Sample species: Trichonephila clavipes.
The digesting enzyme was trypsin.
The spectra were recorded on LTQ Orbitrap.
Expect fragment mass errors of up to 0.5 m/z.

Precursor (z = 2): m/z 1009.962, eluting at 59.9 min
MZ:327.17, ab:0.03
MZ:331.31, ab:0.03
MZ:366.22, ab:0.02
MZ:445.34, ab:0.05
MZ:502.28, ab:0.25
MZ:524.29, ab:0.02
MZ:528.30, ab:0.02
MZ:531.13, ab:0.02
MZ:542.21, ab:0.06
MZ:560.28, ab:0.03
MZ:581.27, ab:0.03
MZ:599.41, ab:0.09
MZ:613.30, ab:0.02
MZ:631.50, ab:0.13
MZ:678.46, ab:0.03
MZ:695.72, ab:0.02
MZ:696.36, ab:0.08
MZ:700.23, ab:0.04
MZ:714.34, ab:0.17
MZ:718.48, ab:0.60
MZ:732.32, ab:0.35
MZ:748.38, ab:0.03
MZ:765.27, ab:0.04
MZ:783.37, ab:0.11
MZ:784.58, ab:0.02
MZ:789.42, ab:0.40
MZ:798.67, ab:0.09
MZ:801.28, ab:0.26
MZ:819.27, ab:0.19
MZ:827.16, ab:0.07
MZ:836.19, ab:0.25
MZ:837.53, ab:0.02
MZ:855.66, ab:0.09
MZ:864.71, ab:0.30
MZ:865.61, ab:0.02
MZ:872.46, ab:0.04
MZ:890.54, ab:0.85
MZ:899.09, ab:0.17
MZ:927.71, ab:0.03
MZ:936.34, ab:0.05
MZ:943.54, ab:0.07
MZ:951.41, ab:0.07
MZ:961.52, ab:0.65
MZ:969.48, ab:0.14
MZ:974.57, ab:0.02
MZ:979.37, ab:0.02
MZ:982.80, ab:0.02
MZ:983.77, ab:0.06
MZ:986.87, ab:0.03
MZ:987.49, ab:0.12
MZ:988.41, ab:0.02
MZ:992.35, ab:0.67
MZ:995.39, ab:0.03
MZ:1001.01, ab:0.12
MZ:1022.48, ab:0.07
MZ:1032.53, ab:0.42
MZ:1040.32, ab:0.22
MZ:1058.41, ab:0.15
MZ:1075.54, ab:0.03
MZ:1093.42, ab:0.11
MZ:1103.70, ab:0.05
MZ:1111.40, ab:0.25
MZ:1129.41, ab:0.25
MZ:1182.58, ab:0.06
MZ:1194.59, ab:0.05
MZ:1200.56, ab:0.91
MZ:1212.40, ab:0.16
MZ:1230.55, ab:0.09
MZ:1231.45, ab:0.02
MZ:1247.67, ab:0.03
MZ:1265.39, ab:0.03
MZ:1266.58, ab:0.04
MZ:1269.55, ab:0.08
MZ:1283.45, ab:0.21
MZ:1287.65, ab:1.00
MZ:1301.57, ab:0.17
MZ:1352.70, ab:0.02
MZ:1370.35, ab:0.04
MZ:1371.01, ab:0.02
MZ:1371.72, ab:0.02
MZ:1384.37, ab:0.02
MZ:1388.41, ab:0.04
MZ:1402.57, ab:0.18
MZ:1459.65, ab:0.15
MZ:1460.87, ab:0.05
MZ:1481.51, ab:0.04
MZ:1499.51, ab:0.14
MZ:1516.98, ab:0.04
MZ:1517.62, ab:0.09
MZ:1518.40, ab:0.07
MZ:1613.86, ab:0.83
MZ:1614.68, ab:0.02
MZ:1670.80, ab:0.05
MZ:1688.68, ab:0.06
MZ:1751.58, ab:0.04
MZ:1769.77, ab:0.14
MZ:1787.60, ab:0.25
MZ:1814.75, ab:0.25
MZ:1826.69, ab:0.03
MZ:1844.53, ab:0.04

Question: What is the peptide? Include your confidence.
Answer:
1. FGSGGPGGDSPAAATASEGNVGR (secure, 99%)

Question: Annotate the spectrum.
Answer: 331.31 = y3 | 445.34 = y4 | 502.28 = y5 | 631.50 = y6 | 718.48 = y7 | 789.42 = y8 | 890.54 = y9 | 961.52 = y10 | 1032.53 = y11 | 1103.70 = y12 | 1200.56 = y13 | 1287.65 = y14 | 1402.57 = y15 | 1459.65 = y16 | 1613.86 = y18 | 836.19 = y19++ | 864.71 = y20++ | 1814.75 = y21 | 560.28 = b7 | 732.32 = b9 | 819.27 = b10 | 987.49 = b12 | 1058.41 = b13 | 1129.41 = b14 | 1230.55 = b15 | 1301.57 = b16 | 1517.62 = b18 | 1688.68 = b20 | 1787.60 = b21 | 613.30 = y6-H2O | 872.46 = y9-H2O | 943.54 = y10-H2O | 1182.58 = y13-H2O | 1269.55 = y14-H2O | 798.67 = y18-H2O++ | 855.66 = y20-H2O++ | 899.09 = y21-H2O++ | 542.21 = b7-H2O | 599.41 = b8-H2O | 714.34 = b9-H2O | 801.28 = b10-H2O | 969.48 = b12-H2O | 1040.32 = b13-H2O | 1111.40 = b14-H2O | 1212.40 = b15-H2O | 1283.45 = b16-H2O | 1769.77 = b21-H2O | 1826.69 = b22-H2O | 1499.51 = b18-H2O or y17-NH3 | 1001.01 = precursor-H2O++ | 988.41 = b12 M+1 | 1231.45 = b15 M+1 | 1614.68 = y18 M+1

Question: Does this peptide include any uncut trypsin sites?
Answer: No, none.

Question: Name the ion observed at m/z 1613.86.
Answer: The ion at m/z 1613.86 is y18, corresponding to the last 18 residues (PGGDSPAAATASEGNVGR), charge 1+.